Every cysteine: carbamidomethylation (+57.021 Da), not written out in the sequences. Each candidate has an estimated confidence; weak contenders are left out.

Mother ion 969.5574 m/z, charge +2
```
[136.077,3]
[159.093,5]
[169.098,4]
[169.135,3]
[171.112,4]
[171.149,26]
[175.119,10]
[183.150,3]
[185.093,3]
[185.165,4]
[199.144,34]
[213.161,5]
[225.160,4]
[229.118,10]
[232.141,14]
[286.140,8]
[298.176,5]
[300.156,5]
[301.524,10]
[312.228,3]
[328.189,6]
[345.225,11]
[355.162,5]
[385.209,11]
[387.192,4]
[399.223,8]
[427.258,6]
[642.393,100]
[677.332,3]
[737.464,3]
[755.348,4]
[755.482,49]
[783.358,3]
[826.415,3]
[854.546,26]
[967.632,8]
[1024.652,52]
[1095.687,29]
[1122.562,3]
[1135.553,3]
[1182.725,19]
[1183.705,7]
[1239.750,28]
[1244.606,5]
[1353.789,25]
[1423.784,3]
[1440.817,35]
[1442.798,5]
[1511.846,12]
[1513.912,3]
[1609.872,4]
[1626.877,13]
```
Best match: VVIDASNGSAGLVLPSLLGR (prob. 0.99)
Matched intensity: 85%; Protein match: Mannose-1-phosphate guanyltransferase (OGH68_05600, A0ABY6IHB4); Neutral mass: 1937.100 Da; Residues whose order the peaks leave open: P15-L17
Explained peaks:
- y6, 642.393
- y10, 1024.652
- y7, 755.482
- y15, 1440.817
- b2, 199.144
- y11, 1095.687
- y13, 1239.750
- a2, 171.149
- y8, 854.546
- y14, 1353.789
- y12, 1182.725
- y2, 232.141
- y17, 1626.877
- y16, 1511.846
- y3, 345.225
- internal-ID, 229.118
- y1, 175.119
- y9, 967.632
- internal-VIDA, 399.223
- internal-VID, 328.189
- b4, 427.258
- internal-LPS, 298.176
- internal-IDA, 300.156
- internal-VI, 213.161
- y17-NH3, 1609.872
- internal-VI-CO, 185.165
- internal-GL, 171.112
- y15-NH3, 1423.784
- b3, 312.228
- y7-H2O, 737.464
- internal-PS, 185.093

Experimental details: The sample material stems from Streptomyces peucetius subsp. caesius. The enzyme used for digestion was trypsin. MS2 spectra: HCD, acquired on Q Exactive HF.